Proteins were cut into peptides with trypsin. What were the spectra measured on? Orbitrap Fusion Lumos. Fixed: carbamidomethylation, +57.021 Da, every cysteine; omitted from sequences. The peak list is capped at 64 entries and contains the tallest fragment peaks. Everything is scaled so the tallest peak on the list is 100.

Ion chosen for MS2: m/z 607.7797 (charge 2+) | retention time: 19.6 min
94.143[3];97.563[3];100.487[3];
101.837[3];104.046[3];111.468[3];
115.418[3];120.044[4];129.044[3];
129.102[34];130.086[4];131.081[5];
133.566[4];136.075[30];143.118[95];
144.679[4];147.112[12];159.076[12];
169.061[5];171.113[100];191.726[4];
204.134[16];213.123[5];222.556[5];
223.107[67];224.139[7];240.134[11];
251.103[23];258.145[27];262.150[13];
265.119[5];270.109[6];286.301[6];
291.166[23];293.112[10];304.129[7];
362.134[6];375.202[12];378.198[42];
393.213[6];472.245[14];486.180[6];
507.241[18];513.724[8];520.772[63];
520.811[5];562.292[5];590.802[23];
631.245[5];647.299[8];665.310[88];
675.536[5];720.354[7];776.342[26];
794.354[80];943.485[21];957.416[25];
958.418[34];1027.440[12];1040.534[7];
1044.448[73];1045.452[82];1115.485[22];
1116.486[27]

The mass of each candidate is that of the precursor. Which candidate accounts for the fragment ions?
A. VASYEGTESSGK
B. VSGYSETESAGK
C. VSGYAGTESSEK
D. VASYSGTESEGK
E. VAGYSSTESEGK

A, sequence VASYEGTESSGK.

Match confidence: very high, 99%
Ion assignments:
* 171.113 = b2
* 143.118 = a2
* 665.310 = y7
* 1045.452 = y10 iso1
* 794.354 = y8
* 1044.448 = y10
* 223.107 = internal SY-CO
* 378.198 = y4
* 129.102 = y1-H2O
* 136.075 = immonium Y
* 258.145 = b3
* 1116.486 = y11 iso1
* 776.342 = y8-H2O
* 957.416 = y9
* 251.103 = internal SY
* 291.166 = y3
* 1115.485 = y11
* 507.241 = y5
* 204.134 = y2
* 147.112 = y1
* 159.076 = internal AS
* 240.134 = b3-H2O
* 293.112 = internal YE
* 513.724 = y10-H2O^2
* 647.299 = y7-H2O
* 265.119 = internal YE-CO
* 131.081 = internal AS-CO
* 130.086 = y1-NH3